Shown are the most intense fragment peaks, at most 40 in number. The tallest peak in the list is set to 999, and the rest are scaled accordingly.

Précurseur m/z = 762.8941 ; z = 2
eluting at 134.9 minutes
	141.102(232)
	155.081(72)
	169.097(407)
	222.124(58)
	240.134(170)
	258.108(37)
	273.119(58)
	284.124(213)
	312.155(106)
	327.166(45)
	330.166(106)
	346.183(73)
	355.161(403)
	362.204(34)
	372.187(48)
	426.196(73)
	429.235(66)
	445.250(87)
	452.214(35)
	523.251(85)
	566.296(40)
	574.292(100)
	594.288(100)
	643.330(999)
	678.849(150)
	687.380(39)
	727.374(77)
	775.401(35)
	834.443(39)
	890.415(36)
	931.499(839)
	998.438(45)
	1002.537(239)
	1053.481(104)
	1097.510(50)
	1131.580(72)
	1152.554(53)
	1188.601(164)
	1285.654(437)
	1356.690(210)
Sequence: APAPGEAPFIEVGNR 99%
Formula: C68H105N19O21
Calculated monoisotopic mass: 1523.7732 Da
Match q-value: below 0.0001
Residues the ladder does not order: G13-R15
Matched peaks: 141.10 [a2], 155.08 [internal-PG], 169.10 [b2], 222.12 [b3-18], 240.13 [b3], 258.11 [internal-GEA], 284.12 [internal-PGE], 346.18 [y3], 355.16 [internal-APGE], 445.25 [y4], 452.21 [internal-PAPGE], 523.25 [b6], 566.30 [y10^2+], 574.29 [y5], 594.29 [b7], 643.33 [y12^2+], 678.85 [y13^2+], 687.38 [y6], 727.37 [y14^2+], 834.44 [y7], 931.50 [y8], 1002.54 [y9], 1131.58 [y10], 1188.60 [y11], 1285.65 [y12], 1356.69 [y13]

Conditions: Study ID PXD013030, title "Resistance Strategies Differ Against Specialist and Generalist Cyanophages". The sample: organism: Synechococcus; treatment: cyanophage infection. The proteins were cleaved with trypsin. Instrument used: Q Exactive. Fragmentation used: HCD.